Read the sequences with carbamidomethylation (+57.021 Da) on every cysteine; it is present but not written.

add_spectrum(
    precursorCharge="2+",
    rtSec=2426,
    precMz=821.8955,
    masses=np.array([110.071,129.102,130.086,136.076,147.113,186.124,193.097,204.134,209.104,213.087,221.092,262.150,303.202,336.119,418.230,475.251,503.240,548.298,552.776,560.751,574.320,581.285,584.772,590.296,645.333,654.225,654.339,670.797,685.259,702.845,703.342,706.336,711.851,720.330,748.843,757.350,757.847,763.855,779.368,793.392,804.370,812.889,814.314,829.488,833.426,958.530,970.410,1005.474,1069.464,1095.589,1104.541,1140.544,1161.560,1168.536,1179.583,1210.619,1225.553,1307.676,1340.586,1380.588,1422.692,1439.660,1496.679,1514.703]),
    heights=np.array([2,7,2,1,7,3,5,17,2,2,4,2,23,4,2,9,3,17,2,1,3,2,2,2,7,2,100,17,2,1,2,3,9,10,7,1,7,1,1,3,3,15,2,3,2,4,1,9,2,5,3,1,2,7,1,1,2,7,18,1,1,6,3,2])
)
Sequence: GYDPDHERVVGDVGK (confidence 99%)
Modified residues: none
Formula: C70H107N21O25
Theoretical neutral mass: 1641.7747 Da
Explained intensity: 85%
Bonds covered: 13 of 14
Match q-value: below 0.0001
Order not shown by the fragments: G1-Y2
Ions assigned:
110.07,immonium H
129.10,y1-H2O
130.09,y1-NH3
136.08,immonium Y
147.11,y1
186.12,y2-H2O
193.10,a2
204.13,y2
213.09,internal DP
221.09,b2
303.20,y3
336.12,b3
418.23,y4
475.25,y5
548.30,y10^2+
574.32,y6
584.77,b10^2+
645.33,y12-H2O^2+
654.34,y12^2+
670.80,b12^2+
685.26,b6
702.85,y13-H2O^2+
703.34,y13-NH3^2+
711.85,y13^2+
720.33,b13^2+
748.84,b14^2+
812.89,precursor-H2O^2+
829.49,y8
958.53,y9
970.41,b8
1069.46,b9
1095.59,y10
1140.54,a10
1168.54,b10
1210.62,y11
1225.55,b11
1307.68,y12
1340.59,b12
1422.69,y13
1439.66,b13
1496.68,b14

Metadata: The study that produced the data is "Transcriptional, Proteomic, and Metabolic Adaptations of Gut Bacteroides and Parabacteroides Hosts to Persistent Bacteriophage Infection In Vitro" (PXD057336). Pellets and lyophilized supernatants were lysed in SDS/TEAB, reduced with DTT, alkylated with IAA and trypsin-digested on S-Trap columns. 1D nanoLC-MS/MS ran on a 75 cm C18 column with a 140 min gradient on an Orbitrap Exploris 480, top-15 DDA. Digestion: trypsin. Measured on Orbitrap Exploris 480 (HCD).